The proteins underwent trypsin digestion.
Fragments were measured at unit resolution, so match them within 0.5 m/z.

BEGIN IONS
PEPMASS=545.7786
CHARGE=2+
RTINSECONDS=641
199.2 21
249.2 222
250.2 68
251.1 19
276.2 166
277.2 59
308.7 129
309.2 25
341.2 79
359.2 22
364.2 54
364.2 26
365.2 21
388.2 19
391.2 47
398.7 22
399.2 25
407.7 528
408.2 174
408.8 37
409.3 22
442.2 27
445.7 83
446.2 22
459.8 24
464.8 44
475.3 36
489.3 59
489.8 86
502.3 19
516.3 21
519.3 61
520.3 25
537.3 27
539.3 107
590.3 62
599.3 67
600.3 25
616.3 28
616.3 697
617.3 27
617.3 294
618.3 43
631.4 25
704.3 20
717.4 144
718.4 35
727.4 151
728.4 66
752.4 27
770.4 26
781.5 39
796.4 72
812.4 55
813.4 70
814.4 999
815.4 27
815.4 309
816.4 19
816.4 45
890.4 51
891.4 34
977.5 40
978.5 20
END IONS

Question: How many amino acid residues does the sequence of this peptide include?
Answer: Length: 9 residues.

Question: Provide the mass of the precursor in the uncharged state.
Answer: 1089.543 Da, which is the difference m/z − 1.00728 multiplied by 2.

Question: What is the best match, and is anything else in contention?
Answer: YLPTPQDTR 98%

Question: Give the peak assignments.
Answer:
  249.2 a2
  276.2 y2
  277.2 b2
  308.7 y5 2+
  359.2 y6 2+
  391.2 y3
  407.7 y7 2+
  475.3 b4
  502.3 y4-NH3
  519.3 y4
  520.3 y4 isotope
  599.3 y5-NH3
  600.3 y5-NH3 isotope
  616.3 y5
  617.3 y5 isotope
  717.4 y6
  718.4 y6 isotope
  796.4 y7-H2O
  814.4 y7

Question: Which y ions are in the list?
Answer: y2, y3, y4, y5, y6 and y7.